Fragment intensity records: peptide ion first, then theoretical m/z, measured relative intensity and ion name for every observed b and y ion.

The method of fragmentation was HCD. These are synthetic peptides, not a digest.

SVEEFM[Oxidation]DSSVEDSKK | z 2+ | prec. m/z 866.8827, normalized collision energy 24
-----
	(147.1128,4) y1+
	(187.1077,23) b2+
	(316.1503,16) b3+
	(362.2398,24) y3+
	(445.1929,18) b4+
	(477.2667,11) y4+
	(592.2613,13) b5+
	(606.3093,18) y5+
	(644.7899,31) y11++
	(705.3777,7) y6+
	(709.3112,37) y12++
	(739.2967,6) b6+
	(773.8325,100) y13++
	(792.4098,11) y7+
	(823.3667,9) y14++
	(854.3237,12) b7+
	(879.4418,35) y8+
	(941.3557,8) b8+
	(994.4688,28) y9+
	(1141.5042,32) y10+
	(1288.5725,32) y11+
	(1371.5256,6) b12+
	(1417.6151,17) y12+
	(1546.6577,12) y13+
-----

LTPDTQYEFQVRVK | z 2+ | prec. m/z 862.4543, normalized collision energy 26
-----
	(147.1128,1) y1+
	(215.1390,4) b2+
	(246.1812,1) y2+
	(402.2823,3) y3+
	(427.2187,1) b4+
	(501.3507,2) y4+
	(528.2664,1) b5+
	(598.8248,1) y9++
	(629.4093,2) y5+
	(649.3486,8) y10++
	(656.3250,1) b6+
	(706.8621,1) y11++
	(739.8674,1) b12++
	(755.3884,100) y12++
	(776.4777,4) y6+
	(789.4016,1) b13++
	(805.9123,8) y13++
	(819.3883,1) b7+
	(905.5203,4) y7+
	(948.4309,1) b8+
	(1068.5836,5) y8+
	(1095.4993,1) b9+
	(1196.6422,2) y9+
	(1297.6899,2) y10+
	(1322.6263,1) b11+
	(1412.7168,1) y11+
	(1478.7274,1) b12+
	(1509.7697,4) y12+
-----

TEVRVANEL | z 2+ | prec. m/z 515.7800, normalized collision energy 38
-----
	(132.1019,54) y1+
	(231.0975,49) b2+
	(243.6372,2) b4++
	(261.1445,2) y2+
	(293.1714,2) b5++
	(328.6899,2) b6++
	(330.1660,3) b3+
	(465.2562,2) y8++
	(486.2671,40) b4+
	(585.3355,15) b5+
	(656.3726,40) b6+
	(701.3940,16) y6+
	(770.4155,100) b7+
	(800.4625,62) y7+
	(899.4581,35) b8+
	(929.5051,7) y8+
-----

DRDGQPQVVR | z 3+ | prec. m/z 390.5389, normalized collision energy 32
-----
	(175.1190,48) y1+
	(187.1315,1) y3++
	(194.0848,1) b3++
	(222.5955,1) b4++
	(272.1353,12) b2+
	(274.1874,36) y2+
	(286.6248,4) b5++
	(299.6872,45) y5++
	(335.1512,3) b6++
	(373.2558,94) y3+
	(387.1623,12) b3+
	(444.1837,45) b4+
	(501.3144,56) y4+
	(572.2423,100) b5+
	(598.3671,65) y5+
	(669.2951,7) b6+
	(797.3536,2) b7+
-----

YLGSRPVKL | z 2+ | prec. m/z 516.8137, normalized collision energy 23
-----
	(132.1019,5) y1+
	(260.1969,9) y2+
	(277.1547,36) b2+
	(334.1761,3) b3+
	(378.7400,8) y7++
	(435.2820,17) y8++
	(451.2664,22) b8++
	(456.3181,3) y4+
	(577.3093,3) b5+
	(612.4191,1) y5+
	(699.4512,3) y6+
	(756.4727,100) y7+
	(773.4304,17) b7+
	(869.5567,11) y8+
	(901.5254,6) b8+
-----

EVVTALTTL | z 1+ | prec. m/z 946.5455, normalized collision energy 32
-----
	(229.1183,78) b2+
	(233.1496,19) y2+
	(328.1867,47) b3+
	(334.1973,16) y3+
	(429.2344,44) b4+
	(500.2715,100) b5+
	(613.3555,47) b6+
	(714.4033,14) b7+
-----

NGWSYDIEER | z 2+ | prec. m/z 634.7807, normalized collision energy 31
-----
	(172.0717,9) b2+
	(175.1190,7) y1+
	(304.1616,11) y2+
	(358.1510,24) b3+
	(433.2041,9) y3+
	(445.1830,3) b4+
	(546.2882,20) y4+
	(549.2485,1) y8++
	(608.2463,1) b5+
	(661.3151,24) y5+
	(824.3785,34) y6+
	(911.4105,100) y7+
	(1097.4899,11) y8+
	(1154.5112,3) y9+
-----

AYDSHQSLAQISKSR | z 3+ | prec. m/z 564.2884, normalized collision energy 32
-----
	(175.1190,5) y1+
	(235.1077,16) b2+
	(239.1426,7) y4++
	(262.1510,9) y2+
	(295.6847,9) y5++
	(350.1347,6) b3+
	(359.7140,6) y6++
	(390.2459,14) y3+
	(395.1617,5) b7++
	(395.2325,10) y7++
	(437.1667,2) b4+
	(451.7038,4) b8++
	(451.7745,1) y8++
	(477.2780,100) y4+
	(487.2223,6) b9++
	(495.2906,7) y9++
	(551.2516,2) b10++
	(559.3198,10) y10++
	(574.2256,6) b5+
	(590.3621,65) y5+
	(607.7936,1) b11++
	(627.8493,23) y11++
	(651.3097,2) b12++
	(671.3653,21) y12++
	(702.2842,8) b6+
	(718.4206,34) y6+
	(728.8788,54) y13++
	(789.3162,17) b7+
	(789.4577,23) y7+
	(810.4105,12) y14++
	(902.4003,19) b8+
	(973.4374,23) b9+
	(989.5738,12) y9+
	(1101.4960,13) b10+
	(1117.6324,7) y10+
-----

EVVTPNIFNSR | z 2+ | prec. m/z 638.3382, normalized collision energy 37
-----
	(175.1190,12) y1+
	(229.1183,38) b2+
	(262.1510,4) y2+
	(328.1867,7) b3+
	(376.1939,8) y3+
	(424.2247,11) y7++
	(429.2344,2) b4+
	(474.7485,2) y8++
	(523.2623,24) y4+
	(636.3464,16) y5+
	(750.3893,21) y6+
	(847.4421,100) y7+
	(948.4897,27) y8+
	(1047.5582,24) y9+
-----

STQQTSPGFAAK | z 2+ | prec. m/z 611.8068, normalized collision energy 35
-----
	(147.1128,20) y1+
	(189.0870,18) b2+
	(218.1499,17) y2+
	(289.1870,24) y3+
	(295.6685,4) y6++
	(317.1456,5) b3+
	(436.2554,7) y4+
	(445.2041,8) b4+
	(493.2769,11) y5+
	(546.2518,4) b5+
	(590.3297,100) y6+
	(677.3617,53) y7+
	(778.4094,64) y8+
	(906.4680,28) y9+
	(1034.5265,7) y10+
-----

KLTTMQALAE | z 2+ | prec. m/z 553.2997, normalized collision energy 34
-----
	(148.0604,100) y1+
	(219.0975,72) y2+
	(242.1863,3) b2+
	(332.1816,3) y3+
	(343.2340,3) b3+
	(352.1940,16) b6++
	(387.7126,12) b7++
	(444.2816,2) b4+
	(531.2773,1) y5+
	(575.3221,8) b5+
	(662.3178,1) y6+
	(703.3807,16) b6+
	(774.4178,47) b7+
	(887.5019,22) b8+
	(958.5390,6) b9+
-----

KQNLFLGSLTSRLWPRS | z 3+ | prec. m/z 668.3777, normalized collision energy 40
-----
	(106.0499,40) y1+
	(257.1608,16) b2+
	(359.2037,44) y3+
	(401.2345,11) b7++
	(545.2831,26) y4+
	(601.8356,13) y10++
	(630.3464,58) y11++
	(658.3671,26) y5+
	(686.8884,50) y12++
	(760.4226,100) y13++
	(816.9647,55) y14++
	(873.9861,100) y15++
	(938.0154,70) y16++
-----